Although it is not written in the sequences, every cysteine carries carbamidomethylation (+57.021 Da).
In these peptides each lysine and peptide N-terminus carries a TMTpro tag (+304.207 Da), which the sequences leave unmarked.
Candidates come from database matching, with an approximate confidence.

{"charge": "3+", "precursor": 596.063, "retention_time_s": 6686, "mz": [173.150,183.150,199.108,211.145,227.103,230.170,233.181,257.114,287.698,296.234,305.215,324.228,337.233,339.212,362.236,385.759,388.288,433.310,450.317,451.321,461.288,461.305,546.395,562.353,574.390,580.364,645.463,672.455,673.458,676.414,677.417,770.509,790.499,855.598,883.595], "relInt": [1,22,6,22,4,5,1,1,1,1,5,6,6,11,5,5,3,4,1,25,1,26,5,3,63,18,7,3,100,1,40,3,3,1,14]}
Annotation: y1 +K = 451.321 | y2 +E = 580.364 | y3 +P = 677.417 | y3 2+ = 339.212 | y4 +L = 790.499 | b1 +G = 362.236 | b2 +V = 461.305 | b3 +L = 574.390 | b4 +V = 673.458 | b5 +P = 770.509 | b6 +I = 883.595 | y2-H2O = 562.353 | a2 = 433.310 | a3 = 546.395 | a4 = 645.463 | a6 = 855.598 | int PI-CO = 183.150 | int PE-CO = 199.108 | int PI = 211.145 | int PE = 227.103 | int PIL = 324.228 | cleaved tag = 305.215
Potential peptides:
- GVLVPILLPEK (0.99)
Modified residues: only the fixed ones
Formula: C73[13C]14H150N14[15N]4O20
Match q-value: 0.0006
Protein match: Mannose-P-dolichol utilization defect 1 protein (Mpdu1, A6HFS6)
Protein positions: 11-21
Organism: Rattus norvegicus
Neutral mass: 1785.167 Da

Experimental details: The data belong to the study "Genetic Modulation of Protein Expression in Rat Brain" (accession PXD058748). The sample analysed here came from Rattus norvegicus. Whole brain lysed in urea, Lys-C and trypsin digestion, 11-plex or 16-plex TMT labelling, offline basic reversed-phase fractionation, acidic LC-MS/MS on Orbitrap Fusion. Sample conditions: material: whole brain. Digestion of the proteins employed trypsin. The peptide ions were fragmented by HCD; the mass spectrometer was Orbitrap Fusion.